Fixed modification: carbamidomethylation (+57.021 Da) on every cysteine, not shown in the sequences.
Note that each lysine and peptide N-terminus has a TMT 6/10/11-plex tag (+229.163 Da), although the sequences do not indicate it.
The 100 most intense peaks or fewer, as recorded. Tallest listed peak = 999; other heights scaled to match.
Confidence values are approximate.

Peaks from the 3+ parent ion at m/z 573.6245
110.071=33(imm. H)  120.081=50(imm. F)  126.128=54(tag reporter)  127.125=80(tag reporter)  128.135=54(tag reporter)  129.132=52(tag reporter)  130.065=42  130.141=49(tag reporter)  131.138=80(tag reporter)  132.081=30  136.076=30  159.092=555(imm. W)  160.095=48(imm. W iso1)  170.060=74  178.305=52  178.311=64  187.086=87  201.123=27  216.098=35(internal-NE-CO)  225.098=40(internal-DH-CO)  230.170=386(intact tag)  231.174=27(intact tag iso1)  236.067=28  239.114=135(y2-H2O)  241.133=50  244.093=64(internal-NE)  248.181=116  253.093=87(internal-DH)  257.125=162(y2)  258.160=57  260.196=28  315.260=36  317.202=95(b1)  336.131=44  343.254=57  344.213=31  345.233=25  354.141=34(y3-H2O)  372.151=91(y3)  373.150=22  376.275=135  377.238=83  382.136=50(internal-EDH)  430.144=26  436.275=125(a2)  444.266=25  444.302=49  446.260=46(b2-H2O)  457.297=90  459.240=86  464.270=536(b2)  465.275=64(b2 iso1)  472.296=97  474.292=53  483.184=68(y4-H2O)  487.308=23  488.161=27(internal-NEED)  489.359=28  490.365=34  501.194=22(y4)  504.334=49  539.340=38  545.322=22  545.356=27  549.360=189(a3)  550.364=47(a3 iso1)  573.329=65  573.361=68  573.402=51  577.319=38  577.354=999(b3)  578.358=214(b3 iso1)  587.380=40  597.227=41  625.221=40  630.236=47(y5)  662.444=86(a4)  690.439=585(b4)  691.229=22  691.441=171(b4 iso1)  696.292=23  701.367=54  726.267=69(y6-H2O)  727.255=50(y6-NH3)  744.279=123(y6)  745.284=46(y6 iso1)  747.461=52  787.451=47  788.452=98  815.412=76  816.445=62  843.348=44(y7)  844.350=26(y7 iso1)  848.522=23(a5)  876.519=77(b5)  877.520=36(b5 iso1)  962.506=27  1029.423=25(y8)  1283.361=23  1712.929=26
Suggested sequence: SFLIWVNEEDHT
Confidence: 99%
Modified residues: only the fixed ones; Mass error: +0.1 ppm; Explained intensity: 70%; Bonds covered: 10 of 11; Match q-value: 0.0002; From protein: Creatine kinase U-type, mitochondrial (Ckmt1, P30275); Termini: one end was not made by the enzyme; Stretches of unproven order: H11-T12

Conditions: The biological material was derived from Mus musculus. Recorded for this sample: material: jejunal tissue. Proteins were digested with trypsin. Fragment spectra were generated by HCD and measured on Orbitrap Fusion Lumos.